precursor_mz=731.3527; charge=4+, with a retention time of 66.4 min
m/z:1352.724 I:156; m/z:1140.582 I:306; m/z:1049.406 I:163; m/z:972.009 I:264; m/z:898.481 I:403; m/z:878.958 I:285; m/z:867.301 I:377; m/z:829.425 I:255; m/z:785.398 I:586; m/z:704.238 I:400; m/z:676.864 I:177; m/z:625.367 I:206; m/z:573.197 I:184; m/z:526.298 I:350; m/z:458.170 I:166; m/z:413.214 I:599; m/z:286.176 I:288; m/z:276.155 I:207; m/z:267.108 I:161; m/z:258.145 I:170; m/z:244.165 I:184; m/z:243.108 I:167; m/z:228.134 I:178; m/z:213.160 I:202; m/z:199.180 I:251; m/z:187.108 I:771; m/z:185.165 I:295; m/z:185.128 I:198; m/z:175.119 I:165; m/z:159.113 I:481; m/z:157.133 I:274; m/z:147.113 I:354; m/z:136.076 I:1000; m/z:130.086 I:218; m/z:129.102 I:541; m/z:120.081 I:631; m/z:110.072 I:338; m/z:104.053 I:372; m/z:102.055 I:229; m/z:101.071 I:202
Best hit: RMPC(+305.07)AEDYLSVVLNQLC(+57.02)VLHEK
Posterior probability: 35%
Precursor neutral mass: 2921.382 Da
Identified fragments:
- 147.113: y(1)+
- 276.155: y(2)+
- 413.214: y(3)+
- 526.298: y(4)+
- 625.367: y(5)+
- 785.398: y(6)+
- 898.481: y(7)+
- 1140.582: y(9)+
- 1352.724: y(11)+
- 676.864: y(11)++
- 129.102: y(1)-H2O+
- 130.086: y(1)-NH3+
- 258.145: y(2)-H2O+
- 159.113: int(SV-CO)
- 185.165: int(VL-CO)
- 187.108: int(SV)
- 213.160: int(VL)
- 228.134: int(LN)
- 243.108: int(NQ)
- 267.108: int(HE)
- 286.176: int(SVV)
- 101.071: Q immonium
- 102.055: E immonium
- 104.053: M immonium
- 110.072: H immonium
- 136.076: Y immonium

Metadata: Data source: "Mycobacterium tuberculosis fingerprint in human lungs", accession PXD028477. Organisms in this study: Homo sapiens and Mycobacterium tuberculosis H37Rv. Recorded for this sample: material: exhaled breath condensate; extract: total protein, trypsin digest. Proteins were subjected to digestion with trypsin. Instrument: Q Exactive HF-X.